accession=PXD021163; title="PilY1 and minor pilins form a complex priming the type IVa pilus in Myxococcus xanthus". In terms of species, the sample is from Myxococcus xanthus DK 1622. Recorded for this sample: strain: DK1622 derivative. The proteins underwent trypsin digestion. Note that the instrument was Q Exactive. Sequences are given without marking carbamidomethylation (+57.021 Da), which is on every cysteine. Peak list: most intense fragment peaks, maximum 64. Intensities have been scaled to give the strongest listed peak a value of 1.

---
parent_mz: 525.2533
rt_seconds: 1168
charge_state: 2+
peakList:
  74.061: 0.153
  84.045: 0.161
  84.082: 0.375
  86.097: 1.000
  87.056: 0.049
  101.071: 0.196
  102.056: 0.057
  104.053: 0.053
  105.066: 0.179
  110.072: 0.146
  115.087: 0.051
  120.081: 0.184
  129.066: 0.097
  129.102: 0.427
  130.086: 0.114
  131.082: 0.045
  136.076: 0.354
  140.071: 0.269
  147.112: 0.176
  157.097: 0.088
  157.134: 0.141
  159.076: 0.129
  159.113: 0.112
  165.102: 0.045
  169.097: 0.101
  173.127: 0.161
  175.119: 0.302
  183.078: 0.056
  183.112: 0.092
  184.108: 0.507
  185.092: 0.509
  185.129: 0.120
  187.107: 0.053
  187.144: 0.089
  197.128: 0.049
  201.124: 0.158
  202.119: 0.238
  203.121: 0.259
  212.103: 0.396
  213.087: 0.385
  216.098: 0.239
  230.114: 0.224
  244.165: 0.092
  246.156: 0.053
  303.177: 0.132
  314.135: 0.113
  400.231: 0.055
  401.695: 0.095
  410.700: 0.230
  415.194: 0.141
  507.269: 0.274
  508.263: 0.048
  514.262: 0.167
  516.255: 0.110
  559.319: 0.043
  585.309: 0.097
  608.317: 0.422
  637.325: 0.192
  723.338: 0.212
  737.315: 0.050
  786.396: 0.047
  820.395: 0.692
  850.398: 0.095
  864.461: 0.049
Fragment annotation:
175.119: y(1) +R
246.156: y(2) +A
303.177: y(3) +G
507.269: y(5) +GF
608.317: y(6) +T
723.338: y(7) +D
820.395: y(8) +P
410.700: y(8)^2
230.114: b(2) +QT
401.695: y(8)-H2O^2
212.103: b(2)-H2O
213.087: b(2)-NH3
101.071: a(1)
202.119: a(2)
516.255: p-H2O^2
314.135: int(TPD)
74.061: imm. T
84.045: imm. Q-NH3
120.081: imm. F
Call: QTPDTGFGAR (secure)
Modifications: none
Formula: C44H68N14O16
Calculated mass: 1048.4938 Da
Bonds covered: 7 of 9
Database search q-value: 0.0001
From protein: Uncharacterized protein (MXAN_2434, Q1D9L9)
Precursor neutral mass: 1048.492 Da
Stretches of unproven order: Q1-T2, G6-F7